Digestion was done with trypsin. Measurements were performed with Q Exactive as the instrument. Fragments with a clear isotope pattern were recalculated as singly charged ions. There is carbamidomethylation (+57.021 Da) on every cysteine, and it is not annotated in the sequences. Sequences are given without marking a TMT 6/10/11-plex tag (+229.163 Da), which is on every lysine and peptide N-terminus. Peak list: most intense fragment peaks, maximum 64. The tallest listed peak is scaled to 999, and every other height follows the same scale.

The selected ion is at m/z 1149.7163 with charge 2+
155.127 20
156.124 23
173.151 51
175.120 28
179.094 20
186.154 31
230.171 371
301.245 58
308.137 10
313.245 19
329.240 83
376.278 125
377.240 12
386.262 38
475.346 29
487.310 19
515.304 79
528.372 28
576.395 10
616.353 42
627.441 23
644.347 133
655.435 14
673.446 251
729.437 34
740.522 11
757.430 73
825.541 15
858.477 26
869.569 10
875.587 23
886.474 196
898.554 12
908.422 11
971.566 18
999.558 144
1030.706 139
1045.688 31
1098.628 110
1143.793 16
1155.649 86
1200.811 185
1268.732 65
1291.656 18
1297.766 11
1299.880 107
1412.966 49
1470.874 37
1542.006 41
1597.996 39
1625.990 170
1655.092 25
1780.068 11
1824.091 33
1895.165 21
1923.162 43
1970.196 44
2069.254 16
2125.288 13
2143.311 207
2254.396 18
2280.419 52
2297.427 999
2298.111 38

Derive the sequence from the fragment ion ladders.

Neutral mass 2297.418 Da (precursor m/z 1149.7163, 2+).

Beginning at water plus a proton (19.018), read the y ions from the C-terminus:
y1 376.278: +357.260 = K(+229.16)
y2 475.346: +99.068 = V
y3 576.395: +101.049 = T
y4 673.446: +97.051 = P
y5 1030.706: +357.260 = K(+229.16)
y6 1143.793: +113.087 = L/I
y7 1200.811: +57.018 = G
y8 1299.880: +99.069 = V
y9 1412.966: +113.086 = L/I
y10 1542.006: +129.040 = E
y11 1655.092: +113.086 = L/I
y? 1970.196: +315.104 = a gap consistent with E + W
Between the last y ion and the whole peptide (MH+): 328.23 = V with the terminal +229.16

b ladder, read from the N-terminal end, beginning with a proton (1.007):
b1 329.240: +328.233 = V with the terminal +229.16
b2 386.262: +57.022 = G
b3 515.304: +129.042 = E
b4 644.347: +129.043 = E
b5 757.430: +113.083 = L/I
b6 886.474: +129.044 = E
b7 999.558: +113.084 = L/I
b8 1098.628: +99.070 = V
b9 1155.649: +57.021 = G
b10 1268.732: +113.083 = L/I
b11 1625.990: +357.258 = K(+229.16)
b13 1824.091: +198.101 = a gap consistent with P + T
b14 1923.162: +99.071 = V
End of the b ladder to MH+ - H2O: 357.25 = K(+229.16)

The peptide assignment is VGEEIEIVGIKPTVK, for which the calculated mass is 2297.418 Da. Telling L from I takes more than these masses.

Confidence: secure
Identified fragments:
intact tag: 230.17
y4+: 673.45
b6+: 886.47
y7+: 1200.81
b11+: 1625.99
b7+: 999.56
y5+: 1030.71
b4+: 644.35
y1+: 376.28
b8+: 1098.63
y8+: 1299.88
b9+: 1155.65
b1+: 329.24
b3+: 515.30
b5+: 757.43
b10+: 1268.73
a1+: 301.25
y9+: 1412.97
y14+: 1970.20
b14+: 1923.16
a4+: 616.35
y10+: 1542.01
a11+: 1598.00
b2+: 386.26
a5+: 729.44
b13+: 1824.09
y2+: 475.35
internal-GIK: 528.37
a6+: 858.48
y11+: 1655.09
internal-VGIK: 627.44
y13-H2O+: 1895.17
a3+: 487.31
a7+: 971.57
y6+: 1143.79
y4-H2O+: 655.44
y3+: 576.40